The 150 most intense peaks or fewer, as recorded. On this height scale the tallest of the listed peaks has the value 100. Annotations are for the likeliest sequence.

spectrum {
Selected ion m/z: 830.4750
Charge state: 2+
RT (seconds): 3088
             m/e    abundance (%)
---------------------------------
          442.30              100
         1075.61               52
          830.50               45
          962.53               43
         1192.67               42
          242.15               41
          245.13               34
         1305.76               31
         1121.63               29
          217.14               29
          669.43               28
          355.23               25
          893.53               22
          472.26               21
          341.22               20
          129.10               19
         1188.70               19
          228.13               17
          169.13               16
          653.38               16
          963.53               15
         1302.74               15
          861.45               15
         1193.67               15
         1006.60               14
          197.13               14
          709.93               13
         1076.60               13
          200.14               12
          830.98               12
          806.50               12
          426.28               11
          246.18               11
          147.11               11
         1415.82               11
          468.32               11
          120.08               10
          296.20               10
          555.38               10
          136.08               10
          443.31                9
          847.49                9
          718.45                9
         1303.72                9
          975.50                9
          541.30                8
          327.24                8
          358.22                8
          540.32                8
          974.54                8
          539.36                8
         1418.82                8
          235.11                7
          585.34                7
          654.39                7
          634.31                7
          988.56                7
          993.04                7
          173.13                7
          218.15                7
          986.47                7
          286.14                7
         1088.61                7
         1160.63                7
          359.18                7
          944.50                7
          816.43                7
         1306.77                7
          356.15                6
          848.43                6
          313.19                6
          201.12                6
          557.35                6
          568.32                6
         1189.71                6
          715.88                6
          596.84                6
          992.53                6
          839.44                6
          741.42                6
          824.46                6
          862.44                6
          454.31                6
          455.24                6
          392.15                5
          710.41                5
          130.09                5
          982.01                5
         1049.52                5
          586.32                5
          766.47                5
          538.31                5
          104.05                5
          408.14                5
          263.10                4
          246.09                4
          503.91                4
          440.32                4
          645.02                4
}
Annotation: 442.30 = y4, 1075.61 = y9, 962.53 = y8, 245.13 = b2, 217.14 = a2, 472.26 = b4, 341.22 = int(LNL), 129.10 = y1-H2O, 1188.70 = y10, 963.53 = y8 13C, 1302.74 = y11, 1076.60 = y9 13C, 246.18 = y2, 147.11 = y1, 1415.82 = y12, 296.20 = int(PVV), 555.38 = y5, 136.08 = immonium Y, 443.31 = y4 13C, 847.49 = y7, 718.45 = y6, 327.24 = y3-H2O, 358.22 = b3, 585.34 = b5, 359.18 = int(MLN), 944.50 = y8-H2O, 557.35 = a5, 568.32 = b5-NH3, 455.24 = b4-NH3, 130.09 = y1-NH3, 586.32 = y10-NH3²⁺, 538.31 = y9²⁺, 104.05 = immonium M
Sequences that fit:
- LMLNLLDEYIPVVK (prob. 0.99)
Precursor mass error: +2.2 ppm
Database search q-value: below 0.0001
Protein: Magnesium chelatase subunit Chll (Celly_2532, F0RIK5)
Residues: 81-94

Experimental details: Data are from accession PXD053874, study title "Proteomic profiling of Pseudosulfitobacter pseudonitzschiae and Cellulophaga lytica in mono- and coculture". Species listed for the study: Cellulophaga lytica and Pseudosulfitobacter pseudonitzschiae. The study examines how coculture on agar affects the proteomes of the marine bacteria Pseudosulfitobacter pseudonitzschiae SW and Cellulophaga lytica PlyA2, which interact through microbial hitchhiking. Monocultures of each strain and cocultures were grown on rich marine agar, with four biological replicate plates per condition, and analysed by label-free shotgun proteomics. Recorded for this sample: material: cells from agar colonies; medium: RMAR agar (1.2% agar). The digest was prepared with trypsin. Setup: Orbitrap Exploris 480, HCD.